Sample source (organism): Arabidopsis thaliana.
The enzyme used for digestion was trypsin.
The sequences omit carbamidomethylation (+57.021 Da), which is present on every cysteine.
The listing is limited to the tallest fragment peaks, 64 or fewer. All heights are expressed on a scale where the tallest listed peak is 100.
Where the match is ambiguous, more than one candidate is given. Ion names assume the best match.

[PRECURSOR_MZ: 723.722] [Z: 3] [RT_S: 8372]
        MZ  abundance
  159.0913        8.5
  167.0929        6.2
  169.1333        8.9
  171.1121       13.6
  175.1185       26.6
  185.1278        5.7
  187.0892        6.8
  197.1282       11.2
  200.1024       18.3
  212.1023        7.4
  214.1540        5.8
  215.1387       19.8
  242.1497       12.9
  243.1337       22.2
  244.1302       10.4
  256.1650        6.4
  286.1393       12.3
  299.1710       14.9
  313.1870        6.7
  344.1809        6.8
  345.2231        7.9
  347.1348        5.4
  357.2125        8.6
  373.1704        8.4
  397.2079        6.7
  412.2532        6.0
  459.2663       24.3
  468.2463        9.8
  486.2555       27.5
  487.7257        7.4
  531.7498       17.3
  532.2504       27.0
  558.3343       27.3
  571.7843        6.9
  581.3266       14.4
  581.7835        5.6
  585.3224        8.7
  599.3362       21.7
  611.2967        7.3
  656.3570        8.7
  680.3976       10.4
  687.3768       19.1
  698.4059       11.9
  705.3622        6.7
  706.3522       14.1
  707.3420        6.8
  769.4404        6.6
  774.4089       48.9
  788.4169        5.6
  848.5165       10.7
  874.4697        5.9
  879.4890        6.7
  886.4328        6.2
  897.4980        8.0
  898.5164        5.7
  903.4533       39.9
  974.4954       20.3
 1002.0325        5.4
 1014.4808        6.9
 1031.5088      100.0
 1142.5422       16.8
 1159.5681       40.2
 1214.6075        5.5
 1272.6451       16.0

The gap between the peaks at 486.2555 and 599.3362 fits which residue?
They sit 113.0807 apart, and that matches leucine or isoleucine (L/I) (residue mass 113.0841).

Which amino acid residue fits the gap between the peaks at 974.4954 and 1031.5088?
Observed 57.0134, residue mass 57.0215, matched to glycine (G).

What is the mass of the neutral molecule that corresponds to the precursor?
Applying (m/z − 1.00728) × 3 yields 2168.144 Da.

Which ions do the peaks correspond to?
175.12 [y1+] | 345.22 [y3+] | 459.27 [y4+] | 558.33 [y5+] | 687.38 [y6+] | 774.41 [y7+] | 903.45 [y8+] | 974.50 [y9+] | 1031.51 [y10+] | 1159.57 [y11+] | 1272.65 [y12+] | 243.13 [b2+] | 344.18 [b3+] | 486.26 [b5+] | 599.34 [b6+] | 698.41 [b7+] | 769.44 [b8+] | 897.50 [b9+] | 886.43 [y8-NH3+] | 1014.48 [y10-NH3+] | 1142.54 [y11-NH3+] | 397.21 [b4-H2O+] | 468.25 [b5-H2O+] | 581.33 [b6-H2O+] | 680.40 [b7-H2O+] | 879.49 [b9-H2O+] | 215.14 [a2+] | 171.11 [VA internal] | 185.13 [AI internal] | 200.10 [AQ internal] | 214.15 [QL-CO internal] | 242.15 [QL internal] | 244.13 [TAA internal] | 256.17 [AAI internal] | 299.17 [VAQ internal] | 313.19 [AQL internal] | 357.21 [TAAI internal] | 373.17 [ETAA internal] | 412.25 [IVAQ internal]

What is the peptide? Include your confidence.
LETAAIVAQLQGAESEVNGLR, 99%